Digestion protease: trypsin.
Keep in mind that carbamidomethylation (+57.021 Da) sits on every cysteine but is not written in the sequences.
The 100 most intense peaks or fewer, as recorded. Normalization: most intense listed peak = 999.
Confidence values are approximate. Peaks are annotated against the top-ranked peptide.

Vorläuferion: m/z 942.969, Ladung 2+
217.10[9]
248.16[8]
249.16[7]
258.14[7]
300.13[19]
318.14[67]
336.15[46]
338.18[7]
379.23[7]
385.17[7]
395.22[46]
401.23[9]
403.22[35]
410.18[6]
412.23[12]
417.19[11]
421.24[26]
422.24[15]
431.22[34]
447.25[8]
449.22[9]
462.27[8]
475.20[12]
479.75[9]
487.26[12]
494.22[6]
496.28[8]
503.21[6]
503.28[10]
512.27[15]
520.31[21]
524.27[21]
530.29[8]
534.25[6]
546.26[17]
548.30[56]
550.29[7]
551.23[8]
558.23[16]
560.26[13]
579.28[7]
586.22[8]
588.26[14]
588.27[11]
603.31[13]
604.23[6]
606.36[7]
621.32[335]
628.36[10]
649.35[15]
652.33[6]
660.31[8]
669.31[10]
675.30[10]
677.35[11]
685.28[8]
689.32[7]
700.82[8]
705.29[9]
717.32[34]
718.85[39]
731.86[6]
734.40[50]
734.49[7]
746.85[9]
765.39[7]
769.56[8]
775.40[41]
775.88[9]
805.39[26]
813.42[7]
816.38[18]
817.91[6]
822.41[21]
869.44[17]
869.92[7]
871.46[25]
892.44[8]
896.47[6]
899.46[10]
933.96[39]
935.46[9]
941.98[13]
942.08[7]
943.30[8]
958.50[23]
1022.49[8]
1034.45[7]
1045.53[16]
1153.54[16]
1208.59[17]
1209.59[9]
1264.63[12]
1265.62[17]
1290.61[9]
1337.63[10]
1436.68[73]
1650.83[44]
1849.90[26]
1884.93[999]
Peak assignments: 217.10: b2-H2O; 248.16: y2; 318.14: b3-H2O; 336.15: b3; 338.18: internal-SHI; 395.22: y3; 401.23: internal-STIV; 431.22: b4-H2O; 479.75: y8^2; 520.31: a5; 524.27: y4; 530.29: b5-H2O; 548.30: b5; 603.31: y5-H2O; 621.32: y5; 649.35: a6; 660.31: y11-H2O^2; 669.31: y11^2; 677.35: b6; 718.85: y12^2; 734.40: y6; 775.40: y13^2; 822.41: b7-H2O; 869.44: y15^2; 869.92: b15^2; 871.46: y7; 933.96: prec-H2O^2; 958.50: y8; 1045.53: y9; 1208.59: y10; 1209.59: y10 iso1; 1264.63: b11; 1337.63: y11; 1436.68: y12; 1650.83: y14; 1884.93: prec
Assignment: FSTIVEYSSHIPEFTK
ID confidence: 0.99
Also possible: none in contention
Modifications: none | Chemical formula: C88H129N19O27 | Bonds covered: 15 of 15 | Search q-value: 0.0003 | Cleavage: one end was not made by the enzyme | Order not shown by the fragments: none